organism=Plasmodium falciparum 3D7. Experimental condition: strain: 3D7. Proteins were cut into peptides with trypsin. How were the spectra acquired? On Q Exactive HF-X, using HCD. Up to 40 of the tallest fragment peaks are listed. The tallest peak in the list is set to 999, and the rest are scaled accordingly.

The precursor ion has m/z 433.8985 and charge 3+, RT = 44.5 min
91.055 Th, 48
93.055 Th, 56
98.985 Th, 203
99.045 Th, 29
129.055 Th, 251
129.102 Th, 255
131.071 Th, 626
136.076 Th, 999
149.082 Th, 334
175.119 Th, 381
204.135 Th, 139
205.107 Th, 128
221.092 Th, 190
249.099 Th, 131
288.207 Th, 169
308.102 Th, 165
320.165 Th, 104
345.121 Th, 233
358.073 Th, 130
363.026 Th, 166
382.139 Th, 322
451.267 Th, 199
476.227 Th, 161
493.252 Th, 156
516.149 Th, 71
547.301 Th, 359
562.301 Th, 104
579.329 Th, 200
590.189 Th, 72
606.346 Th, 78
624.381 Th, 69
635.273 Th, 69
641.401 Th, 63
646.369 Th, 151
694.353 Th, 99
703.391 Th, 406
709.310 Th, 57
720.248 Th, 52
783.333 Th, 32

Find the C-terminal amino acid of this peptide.
Arginine, symbol R.

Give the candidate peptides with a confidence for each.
{"QHINIDQYIR": "near certain, 99%"}

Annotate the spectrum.
- 136.076: Imm-Y
- 175.119: y1
- 579.329: y4
- 451.267: y3
- 288.207: y2
- 476.227: b4-NH3
- 493.252: b4
- 249.099: b2-NH3
- 562.301: y4-NH3
- 694.353: y5

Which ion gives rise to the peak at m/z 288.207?
What appears at m/z 288.207 is y2, namely the last 2 residues (IR), charge 1+.